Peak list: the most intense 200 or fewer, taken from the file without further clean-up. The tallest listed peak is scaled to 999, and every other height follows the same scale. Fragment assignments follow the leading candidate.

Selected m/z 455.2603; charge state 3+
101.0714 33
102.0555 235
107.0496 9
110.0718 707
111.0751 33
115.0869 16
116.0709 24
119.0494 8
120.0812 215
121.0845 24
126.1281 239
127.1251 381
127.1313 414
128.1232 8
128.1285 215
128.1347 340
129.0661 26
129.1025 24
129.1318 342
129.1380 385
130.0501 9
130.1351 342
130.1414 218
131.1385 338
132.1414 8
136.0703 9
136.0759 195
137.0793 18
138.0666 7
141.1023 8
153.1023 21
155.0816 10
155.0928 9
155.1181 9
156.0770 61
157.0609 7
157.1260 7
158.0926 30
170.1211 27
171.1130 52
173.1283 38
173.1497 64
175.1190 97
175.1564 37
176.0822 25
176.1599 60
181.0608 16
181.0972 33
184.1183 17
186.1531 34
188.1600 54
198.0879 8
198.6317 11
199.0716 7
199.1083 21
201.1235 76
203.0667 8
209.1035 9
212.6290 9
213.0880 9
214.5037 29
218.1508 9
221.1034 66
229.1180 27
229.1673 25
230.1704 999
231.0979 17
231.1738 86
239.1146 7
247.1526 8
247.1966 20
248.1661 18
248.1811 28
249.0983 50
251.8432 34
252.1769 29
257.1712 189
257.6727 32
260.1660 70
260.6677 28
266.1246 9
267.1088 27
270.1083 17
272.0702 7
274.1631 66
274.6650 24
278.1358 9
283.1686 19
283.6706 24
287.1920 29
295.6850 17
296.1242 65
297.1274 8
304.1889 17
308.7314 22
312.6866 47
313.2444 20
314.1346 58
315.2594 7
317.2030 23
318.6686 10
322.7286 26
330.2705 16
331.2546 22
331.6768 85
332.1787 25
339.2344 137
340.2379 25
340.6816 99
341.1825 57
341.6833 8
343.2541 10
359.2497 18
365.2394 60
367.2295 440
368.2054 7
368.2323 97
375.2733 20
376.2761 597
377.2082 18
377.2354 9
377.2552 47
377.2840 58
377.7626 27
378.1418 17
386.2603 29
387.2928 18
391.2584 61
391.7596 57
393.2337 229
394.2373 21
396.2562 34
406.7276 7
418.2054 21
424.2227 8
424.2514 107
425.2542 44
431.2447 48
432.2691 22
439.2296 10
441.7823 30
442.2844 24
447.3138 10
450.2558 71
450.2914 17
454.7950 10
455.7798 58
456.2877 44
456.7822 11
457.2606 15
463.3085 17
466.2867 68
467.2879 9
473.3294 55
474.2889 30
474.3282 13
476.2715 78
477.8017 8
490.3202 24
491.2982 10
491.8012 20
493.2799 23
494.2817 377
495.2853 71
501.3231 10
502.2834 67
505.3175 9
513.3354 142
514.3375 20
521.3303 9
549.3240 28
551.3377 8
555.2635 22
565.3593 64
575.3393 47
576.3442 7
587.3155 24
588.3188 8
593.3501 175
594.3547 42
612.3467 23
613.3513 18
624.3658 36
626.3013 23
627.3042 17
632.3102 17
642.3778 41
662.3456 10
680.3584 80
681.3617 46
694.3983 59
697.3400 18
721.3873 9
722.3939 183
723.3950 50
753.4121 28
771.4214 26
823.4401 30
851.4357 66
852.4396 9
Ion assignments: 376.2761 is y1 +K(tmt), 513.3354 is y2 +H, 257.1712 is y2++, 642.3778 is y3 +E, 771.4214 is y4 +E, 393.2337 is b1 +(tmt)-Y, 494.2817 is b2 +T, 593.3501 is b3 +V, 722.3939 is b4 +E, 851.4357 is b5 +E, 359.2497 is y1-NH3, 624.3658 is y3-H2O, 312.6866 is y3-H2O++, 753.4121 is y4-H2O, 377.2082 is y4-H2O++, 476.2715 is b2-H2O, 575.3393 is b3-H2O, 365.2394 is a1, 466.2867 is a2, 565.3593 is a3, 694.3983 is a4, 823.4401 is a5, 173.1283 is int TV-CO, 201.1235 is int TV, 229.1180 is int VE, 239.1146 is int EH-CO, 249.0983 is int EH-H2O, 267.1088 is int EH, 102.0555 is immonium E, 110.0718 is immonium H, 136.0759 is immonium Y, 230.1704 is intact tag, 126.1281 is reporter ion, 127.1251 is reporter ion, 127.1313 is reporter ion, 128.1232 is reporter ion, 128.1285 is reporter ion, 128.1347 is reporter ion, 129.1318 is reporter ion, 129.1380 is reporter ion, 130.1351 is reporter ion, 130.1414 is reporter ion, 131.1385 is reporter ion, 111.0751 is immonium H iso1, 132.1414 is reporter ion iso1, 137.0793 is immonium Y iso1, 231.1738 is intact tag iso1, 257.6727 is y2++ iso1, 394.2373 is b1 iso1, 467.2879 is a2 iso1, 495.2853 is b2 iso1, 514.3375 is y2 iso1, 576.3442 is b3-H2O iso1, 594.3547 is b3 iso1, 723.3950 is b4 iso1, 852.4396 is b5 iso1
Peptide: (tmt)-YTVEEHK(tmt) (confident, 99%)
Mods: a TMT 6/10/11-plex tag on the N-terminus and a TMT 6/10/11-plex tag on K7; Chemical formula: C56[13C]8H100N12[15N]2O18; Backbone bonds with an ion: 6 of 6; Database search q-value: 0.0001; Protein match: GTPase IMAP family member 4 (Gimap4, Q99JY3); Protein positions: 126-132; Taxon: Mus musculus; Measured neutral mass: 1362.759 Da; Order taken from the database: none

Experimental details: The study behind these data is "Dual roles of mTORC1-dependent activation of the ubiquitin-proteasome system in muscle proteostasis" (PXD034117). Sampled organism(s): Mus musculus. Sample details: material: skeletal muscle. Protein digestion was performed with trypsin. Recorded on Q Exactive HF.